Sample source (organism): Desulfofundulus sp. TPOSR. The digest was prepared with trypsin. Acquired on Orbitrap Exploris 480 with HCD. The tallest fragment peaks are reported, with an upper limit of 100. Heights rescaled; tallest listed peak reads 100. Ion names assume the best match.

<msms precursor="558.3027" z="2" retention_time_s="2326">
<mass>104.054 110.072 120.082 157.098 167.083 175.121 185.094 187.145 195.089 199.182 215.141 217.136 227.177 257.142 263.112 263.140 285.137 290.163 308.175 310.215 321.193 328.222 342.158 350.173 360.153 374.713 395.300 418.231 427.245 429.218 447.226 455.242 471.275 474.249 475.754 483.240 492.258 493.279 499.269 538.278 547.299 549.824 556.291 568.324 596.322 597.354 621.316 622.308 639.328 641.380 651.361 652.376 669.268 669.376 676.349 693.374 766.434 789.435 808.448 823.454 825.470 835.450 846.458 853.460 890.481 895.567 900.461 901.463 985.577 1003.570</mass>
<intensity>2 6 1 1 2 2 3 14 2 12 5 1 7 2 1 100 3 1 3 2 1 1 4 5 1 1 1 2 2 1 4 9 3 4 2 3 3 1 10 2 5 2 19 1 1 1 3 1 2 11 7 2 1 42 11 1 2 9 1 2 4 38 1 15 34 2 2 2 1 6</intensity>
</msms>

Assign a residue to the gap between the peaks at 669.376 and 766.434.
Spacing 97.058 -> proline (P), residue mass 97.053.

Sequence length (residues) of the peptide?
The peptide has 10 residues.

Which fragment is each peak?
263.140,y2+
350.173,y3+
447.226,y4+
901.463,y8+
215.141,b2+
499.269,b4+
556.291,b5+
669.376,b6+
766.434,b7+
853.460,b8+
429.218,y4-H2O+
538.278,b5-H2O+
651.361,b6-H2O+
374.713,b7-H2O++
835.450,b8-H2O+
418.231,b8-H2O++
187.145,a2+
471.275,a4+
641.380,a6+
825.470,a8+
157.098,internal-PS-CO
167.083,internal-PS-H2O
185.094,internal-PS
195.089,internal-HG
257.142,internal-FH-CO
285.137,internal-FH
308.175,internal-HGL
342.158,internal-FHG
455.242,internal-IFHG
110.072,immonium H
120.082,immonium F

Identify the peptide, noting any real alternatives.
{"TIFHGLPSPF": "99%"}